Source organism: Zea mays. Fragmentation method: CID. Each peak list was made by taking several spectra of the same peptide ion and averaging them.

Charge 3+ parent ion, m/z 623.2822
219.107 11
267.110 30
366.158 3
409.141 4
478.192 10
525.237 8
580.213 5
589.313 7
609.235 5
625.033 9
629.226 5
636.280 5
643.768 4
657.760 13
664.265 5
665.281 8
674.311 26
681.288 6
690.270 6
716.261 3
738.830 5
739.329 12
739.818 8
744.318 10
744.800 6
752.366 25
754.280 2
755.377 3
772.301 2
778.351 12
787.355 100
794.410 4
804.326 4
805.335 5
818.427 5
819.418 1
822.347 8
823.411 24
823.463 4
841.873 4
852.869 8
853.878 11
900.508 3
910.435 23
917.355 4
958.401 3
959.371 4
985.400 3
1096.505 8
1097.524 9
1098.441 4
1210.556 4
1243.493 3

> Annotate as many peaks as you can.
787.355: y13++ | 267.110: a2 | 674.311: y11++ | 752.366: y6 | 823.411: y7 | 910.435: y8 | 778.351: y13-H2O++ | 478.192: int(PEHN) | 1097.524: y9 M+1 | 852.869: y14++ | 525.237: y13+++ | 1096.505: y9 | 589.313: y5 | 738.830: y12++ | 664.265: int(PEHNW) | 1210.556: y10 | 1098.441: b9-H2O | 772.301: b6 | 754.280: b6-H2O

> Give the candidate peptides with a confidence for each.
YMPEHNWSAYEEALK
Conf.: 99%
Competing matches: none found